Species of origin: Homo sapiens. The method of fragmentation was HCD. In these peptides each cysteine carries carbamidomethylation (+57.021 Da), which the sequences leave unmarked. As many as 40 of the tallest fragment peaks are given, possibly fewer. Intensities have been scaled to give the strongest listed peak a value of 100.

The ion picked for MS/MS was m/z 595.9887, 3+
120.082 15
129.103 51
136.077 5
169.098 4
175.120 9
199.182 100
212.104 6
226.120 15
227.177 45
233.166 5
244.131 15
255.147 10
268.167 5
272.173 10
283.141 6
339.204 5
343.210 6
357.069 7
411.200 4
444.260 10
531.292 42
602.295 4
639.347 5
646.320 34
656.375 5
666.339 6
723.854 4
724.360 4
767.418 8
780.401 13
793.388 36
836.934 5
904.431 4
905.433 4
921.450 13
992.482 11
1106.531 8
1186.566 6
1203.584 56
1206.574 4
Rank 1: LLLDKPNAQFDSTAPR, probability 99%
Formula: C79H128N22O25 | Monoisotopic mass: 1784.9421 Da | Share of listed intensity explained: 81% | Cleavages seen: 15 of 15 | Protein match: Galactosylgalactosylxylosylprotein 3-beta-glucuronosyltransferase 3 (B3GAT3, O94766) | Location: 262-277 | Taxon: Homo sapiens | Precursor neutral mass: 1784.944 Da
Ion assignments: 175.120 = y1; 272.173 = y2; 343.210 = y3; 444.260 = y4; 531.292 = y5; 646.320 = y6; 793.388 = y7; 921.450 = y8; 992.482 = y9; 1106.531 = y10; 1203.584 = y11; 602.295 = y11 2+; 666.339 = y12 2+; 723.854 = y13 2+; 780.401 = y14 2+; 836.934 = y15 2+; 227.177 = b2; 255.147 = y2-NH3; 904.431 = y8-NH3; 1186.566 = y11-NH3; 199.182 = a2; 169.098 = internal AP; 212.104 = internal PN; 244.131 = internal DK; 283.141 = internal PNA; 411.200 = internal PNAQ; 120.082 = immonium F; 724.360 = y13 2+ M+1; 905.433 = y8-NH3 M+1